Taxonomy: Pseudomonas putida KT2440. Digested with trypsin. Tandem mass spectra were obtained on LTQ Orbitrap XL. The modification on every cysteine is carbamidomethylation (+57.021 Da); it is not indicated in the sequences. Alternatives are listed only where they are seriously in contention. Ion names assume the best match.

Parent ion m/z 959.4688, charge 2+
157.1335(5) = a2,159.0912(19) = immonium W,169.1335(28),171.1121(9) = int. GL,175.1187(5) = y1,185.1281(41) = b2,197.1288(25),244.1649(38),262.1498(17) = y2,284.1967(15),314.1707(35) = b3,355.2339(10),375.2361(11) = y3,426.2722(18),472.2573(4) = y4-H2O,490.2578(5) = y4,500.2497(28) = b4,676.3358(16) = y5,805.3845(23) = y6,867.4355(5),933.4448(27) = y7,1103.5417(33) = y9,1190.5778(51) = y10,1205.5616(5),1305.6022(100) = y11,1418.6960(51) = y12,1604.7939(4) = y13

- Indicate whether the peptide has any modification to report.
  No reportable modification.

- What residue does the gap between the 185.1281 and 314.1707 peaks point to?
  gap=129.0426; residue=glutamate (E); residue mass=129.0426

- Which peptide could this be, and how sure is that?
  1) LAEWLDSGLQEWDISR, 99%

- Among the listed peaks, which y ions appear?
  y1, y2, y3, y4, y5, y6, y7, y9, y10, y11, y12 and y13.